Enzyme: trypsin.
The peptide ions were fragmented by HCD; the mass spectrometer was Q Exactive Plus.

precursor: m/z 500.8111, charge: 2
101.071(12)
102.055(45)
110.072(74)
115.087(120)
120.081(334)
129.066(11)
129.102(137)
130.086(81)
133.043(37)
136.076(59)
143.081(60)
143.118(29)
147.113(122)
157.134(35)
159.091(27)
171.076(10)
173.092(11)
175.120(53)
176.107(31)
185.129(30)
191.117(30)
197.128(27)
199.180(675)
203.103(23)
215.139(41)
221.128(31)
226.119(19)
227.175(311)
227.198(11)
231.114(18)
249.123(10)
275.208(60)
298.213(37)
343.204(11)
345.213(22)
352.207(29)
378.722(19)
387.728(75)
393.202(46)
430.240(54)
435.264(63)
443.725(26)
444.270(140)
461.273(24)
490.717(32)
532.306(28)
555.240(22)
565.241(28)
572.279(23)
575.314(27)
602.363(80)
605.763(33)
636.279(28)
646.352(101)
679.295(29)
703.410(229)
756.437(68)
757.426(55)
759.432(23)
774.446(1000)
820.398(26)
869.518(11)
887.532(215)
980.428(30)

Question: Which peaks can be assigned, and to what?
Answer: [(129.102, "y1-H2O"), (130.086, "y1-NH3"), (147.113, "y1"), (157.134, "int(LA-CO)"), (173.092, "int(AT)"), (185.129, "int(LA)"), (199.180, "a2"), (203.103, "int(TT)"), (227.175, "b2"), (298.213, "b3"), (343.204, "y6-H2O 2+"), (345.213, "y3"), (352.207, "y6 2+"), (378.722, "y7-H2O 2+"), (387.728, "y7 2+"), (430.240, "int(ATTR)"), (435.264, "y8-H2O 2+"), (444.270, "y8 2+"), (602.363, "y5"), (703.410, "y6"), (756.437, "y7-H2O"), (757.426, "y7-NH3"), (774.446, "y7"), (869.518, "y8-H2O"), (887.532, "y8")]

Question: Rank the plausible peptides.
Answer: ILATTRPTK - 0.99

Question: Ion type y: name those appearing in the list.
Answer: y1, y3, y5, y6, y7 and y8.

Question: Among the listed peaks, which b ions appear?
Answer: b2 and b3.

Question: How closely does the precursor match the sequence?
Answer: Calculated m/z 500.8111 implies an error of 0.0 ppm.

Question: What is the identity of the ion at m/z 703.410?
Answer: Peak m/z 703.410 -> y6: the last 6 residues (TTRPTK), charge 1+.